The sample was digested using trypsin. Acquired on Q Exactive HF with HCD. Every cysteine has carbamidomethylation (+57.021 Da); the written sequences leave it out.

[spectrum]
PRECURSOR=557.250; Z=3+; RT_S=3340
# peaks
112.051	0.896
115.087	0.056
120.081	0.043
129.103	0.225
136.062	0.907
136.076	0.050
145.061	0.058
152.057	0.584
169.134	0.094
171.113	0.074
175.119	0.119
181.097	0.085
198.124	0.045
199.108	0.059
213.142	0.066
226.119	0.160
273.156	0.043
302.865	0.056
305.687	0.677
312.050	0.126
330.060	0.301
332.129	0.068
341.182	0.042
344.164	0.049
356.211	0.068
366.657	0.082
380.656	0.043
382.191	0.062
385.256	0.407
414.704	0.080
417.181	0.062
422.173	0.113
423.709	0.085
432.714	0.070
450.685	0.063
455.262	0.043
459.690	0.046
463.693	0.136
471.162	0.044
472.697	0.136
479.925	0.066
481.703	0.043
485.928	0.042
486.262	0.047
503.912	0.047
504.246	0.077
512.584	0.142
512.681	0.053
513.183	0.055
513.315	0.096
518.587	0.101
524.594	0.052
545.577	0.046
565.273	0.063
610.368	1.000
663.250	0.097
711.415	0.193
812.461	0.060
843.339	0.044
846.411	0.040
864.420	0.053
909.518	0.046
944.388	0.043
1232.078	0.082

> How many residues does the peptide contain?
It contains 15 residues.

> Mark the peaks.
175.119 y1, 385.256 y3, 513.315 y4, 610.368 y5, 305.687 y5++, 711.415 y6, 356.211 y6++, 812.461 y7, 909.518 y8, 455.262 y8++, 145.061 b2, 273.156 b3, 663.250 b7-H3PO4, 332.129 b7-H3PO4++, 380.656 b8-H3PO4++, 471.162 b9-H2O++, 481.703 b10-H3PO4++, 524.594 prec-H3PO4+++

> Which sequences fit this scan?
SGKS(ph)GPS(ph)PTTPQPLR
ID confidence: 90%

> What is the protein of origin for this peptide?
Centrosomal protein of 170 kDa protein B (CEP170B, Q9Y4F5), residues 966 to 980.

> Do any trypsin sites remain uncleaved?
missed=1; after K3.

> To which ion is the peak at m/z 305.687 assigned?
The peak at m/z 305.687 is the ion y5++, which here means the last 5 residues (PQPLR), charge 2+.